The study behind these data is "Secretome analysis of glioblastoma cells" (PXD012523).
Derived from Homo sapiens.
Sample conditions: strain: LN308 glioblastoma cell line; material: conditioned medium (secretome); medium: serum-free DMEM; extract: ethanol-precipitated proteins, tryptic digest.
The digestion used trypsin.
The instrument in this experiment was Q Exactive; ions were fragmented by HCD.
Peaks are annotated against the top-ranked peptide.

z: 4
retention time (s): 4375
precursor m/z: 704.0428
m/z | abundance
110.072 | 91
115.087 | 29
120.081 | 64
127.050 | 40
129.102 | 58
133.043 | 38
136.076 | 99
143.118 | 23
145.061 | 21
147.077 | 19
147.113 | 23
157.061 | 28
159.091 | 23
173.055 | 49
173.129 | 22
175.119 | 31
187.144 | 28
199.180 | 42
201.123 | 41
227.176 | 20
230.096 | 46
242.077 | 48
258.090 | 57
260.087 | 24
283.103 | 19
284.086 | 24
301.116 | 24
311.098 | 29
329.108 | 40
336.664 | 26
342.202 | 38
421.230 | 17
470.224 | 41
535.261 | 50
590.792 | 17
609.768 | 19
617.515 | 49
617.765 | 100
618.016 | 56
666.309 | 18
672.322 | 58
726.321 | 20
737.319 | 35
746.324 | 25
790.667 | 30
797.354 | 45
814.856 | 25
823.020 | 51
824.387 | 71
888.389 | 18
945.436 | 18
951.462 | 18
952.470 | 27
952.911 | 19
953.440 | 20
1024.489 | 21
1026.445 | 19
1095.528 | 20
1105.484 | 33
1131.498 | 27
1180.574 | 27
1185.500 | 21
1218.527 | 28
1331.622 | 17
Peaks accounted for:
y1: 175.119
y4: 535.261
y5: 672.322
y5++: 336.664
y7: 945.436
y9: 1131.498
y10: 1218.527
y10++: 609.768
y11: 1331.622
y11++: 666.309
y12++: 746.324
y13++: 814.856
y14++: 888.389
y15++: 952.911
y16++: 1026.445
y18++: 1105.484
y18+++: 737.319
y19++: 1185.500
y19+++: 790.667
y20+++: 823.020
b2: 173.055
b3: 260.087
b3-H2O: 242.077
b4-H2O: 329.108
a2: 145.061
LS-CO internal: 173.129
LS internal: 201.123
PC(+57.02)-CO internal: 230.096
PC(+57.02) internal: 258.090
imm H: 110.072
imm F: 120.081
imm C(cam): 133.043
imm W: 159.091
Top hit: GDSSPC(+57.02)SAFEFHC(+57.02)LSGEC(+57.02)IHSSWR (99%)
Modifications: carbamidomethylation on C6, carbamidomethylation on C13 and carbamidomethylation on C18; Molecular formula: C118H169N35O40S3; Theoretical neutral mass: 2812.1428 Da; Precursor error: -0.3 ppm; Intensity explained: 51%; From protein: Low-density lipoprotein receptor (LDLR, P01130); Protein's organism: Homo sapiens; Observed mass: 2812.142 Da; Termini: one end was not made by the enzyme; Residues whose order the peaks leave open: G1-D2, S7-A8, G16-E17, C18-I19, S21-W23